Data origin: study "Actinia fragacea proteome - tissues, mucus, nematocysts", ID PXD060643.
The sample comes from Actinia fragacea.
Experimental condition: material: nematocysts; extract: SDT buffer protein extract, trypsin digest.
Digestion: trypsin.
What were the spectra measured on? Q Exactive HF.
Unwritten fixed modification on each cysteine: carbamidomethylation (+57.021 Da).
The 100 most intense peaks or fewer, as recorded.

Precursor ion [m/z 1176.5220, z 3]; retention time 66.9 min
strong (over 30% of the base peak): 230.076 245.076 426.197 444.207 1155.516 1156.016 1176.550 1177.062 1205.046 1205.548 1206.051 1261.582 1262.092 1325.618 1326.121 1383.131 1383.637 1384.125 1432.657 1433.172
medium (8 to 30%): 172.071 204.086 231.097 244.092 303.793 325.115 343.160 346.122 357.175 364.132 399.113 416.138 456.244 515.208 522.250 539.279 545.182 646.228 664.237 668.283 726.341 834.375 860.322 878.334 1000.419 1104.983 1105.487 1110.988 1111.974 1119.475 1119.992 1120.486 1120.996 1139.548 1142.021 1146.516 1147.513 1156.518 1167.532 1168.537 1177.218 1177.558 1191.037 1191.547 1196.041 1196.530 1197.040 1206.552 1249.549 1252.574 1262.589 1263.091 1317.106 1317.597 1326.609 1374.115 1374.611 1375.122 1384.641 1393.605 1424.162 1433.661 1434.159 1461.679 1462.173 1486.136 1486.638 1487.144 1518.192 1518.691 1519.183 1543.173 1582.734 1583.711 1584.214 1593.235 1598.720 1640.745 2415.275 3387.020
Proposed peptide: DNLTLWTADHPSEEADRGETAVLQDVGNEDET
P(correct): 90%
Next best: nothing close
Formula: C146H223N41O61 | Share of listed intensity explained: 72% | Bond coverage: 15 of 31
Annotation:
y3 364.132
y6 664.237
y8 878.334
y10 1119.475
y23 2+ 1249.549
y27 2+ 1486.136
b2 230.076
b3 343.160
b4 444.207
b10 1167.532
b20 2+ 1119.992
b21 2+ 1155.516
b22 2+ 1205.046
b23 2+ 1261.582
b24 2+ 1325.618
b25 2+ 1383.131
b26 2+ 1432.657
b28 2+ 1518.192
b29 2+ 1582.734
y2-H2O 231.097
y3-H2O 346.122
y6-H2O 646.228
y8-H2O 860.322
y30-H2O 2+ 1640.745
b4-H2O 426.197
b5-H2O 539.279
b6-NH3 726.341
b20-H2O 2+ 1110.988
b21-H2O 2+ 1146.516
b22-H2O 2+ 1196.041
b22-NH3 2+ 1196.530
b23-H2O 2+ 1252.574
b24-NH3 2+ 1317.106
b25-H2O 2+ 1374.115
b26-NH3 2+ 1424.162
a10 1139.548
GN internal 172.071
QD internal 244.092
ED internal 245.076
LQD internal 357.175
GNED internal 416.138
VLQD internal 456.244
b20 2+ isotope 1120.486
b20 2+ 2nd isotope 1120.996
b21 2+ isotope 1156.016
b21 2+ 2nd isotope 1156.518
b10 isotope 1168.537
b22-NH3 2+ isotope 1197.040
b22 2+ isotope 1205.548
b22 2+ 2nd isotope 1206.051
b22 2+ 3rd isotope 1206.552
b23 2+ isotope 1262.092
b23 2+ 2nd isotope 1262.589
b23 2+ 3rd isotope 1263.091
b24-NH3 2+ isotope 1317.597
b24 2+ isotope 1326.121
b25-H2O 2+ isotope 1374.611
b25-H2O 2+ 2nd isotope 1375.122
b25 2+ isotope 1383.637
y27 2+ isotope 1486.638
y27 2+ 2nd isotope 1487.144
b28 2+ isotope 1518.691
b28 2+ 2nd isotope 1519.183